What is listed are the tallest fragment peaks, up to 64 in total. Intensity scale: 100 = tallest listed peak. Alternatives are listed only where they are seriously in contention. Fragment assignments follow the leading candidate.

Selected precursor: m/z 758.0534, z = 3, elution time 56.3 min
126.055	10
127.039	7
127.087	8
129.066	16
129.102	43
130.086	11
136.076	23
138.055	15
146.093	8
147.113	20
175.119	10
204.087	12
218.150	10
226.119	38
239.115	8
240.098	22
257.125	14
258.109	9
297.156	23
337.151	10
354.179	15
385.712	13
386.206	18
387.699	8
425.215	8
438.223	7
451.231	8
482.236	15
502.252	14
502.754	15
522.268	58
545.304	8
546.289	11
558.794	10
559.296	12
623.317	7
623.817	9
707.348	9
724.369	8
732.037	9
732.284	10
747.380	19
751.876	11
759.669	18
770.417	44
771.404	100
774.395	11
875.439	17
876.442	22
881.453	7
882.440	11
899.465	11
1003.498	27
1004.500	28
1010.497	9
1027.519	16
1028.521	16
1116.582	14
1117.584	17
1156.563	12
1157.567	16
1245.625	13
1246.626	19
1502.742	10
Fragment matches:
- y1+, 147.113
- y2+, 218.150
- y5+, 546.289
- y7+, 771.404
- y7++, 386.206
- y8+, 899.465
- y9+, 1027.519
- y10+, 1156.563
- b3+, 297.156
- b5+, 522.268
- b7+, 747.380
- b8+, 875.439
- b9+, 1003.498
- b10+, 1116.582
- b11+, 1245.625
- y1-H2O+, 129.102
- y1-NH3+, 130.086
- y8-NH3+, 882.440
- y9-NH3+, 1010.497
- int(QPQ), 354.179
- int(QPQA), 425.215
- int(PQPQ), 451.231
- int(QPQQ), 482.236
- int(PQPQQQ), 707.348
- int(PQQQLE), 724.369
- b9+ isotope, 1004.500
- y9+ isotope, 1028.521
- b10+ isotope, 1117.584
- y10+ isotope, 1157.567
- b11+ isotope, 1246.626
Sequences that fit:
1) APQPQPQQQLEQQPQAQQ(+0.98)AK - 30%
2) APQPQPQQQLEQQPQAQ(+0.98)QAK - 25%
3) APQPQPQQQLEQQPQ(+0.98)AQQAK - 20%
4) APQPQPQQQLEQQ(+0.98)PQAQQAK - 20%

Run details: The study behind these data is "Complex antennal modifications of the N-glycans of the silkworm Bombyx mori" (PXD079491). Source organism: Bombyx mori. The sample: extract: HILIC glycopeptide enrichment, trypsin in-solution digest. The proteins were cleaved with trypsin. Precursors were fragmented using HCD; instrument: Q Exactive HF.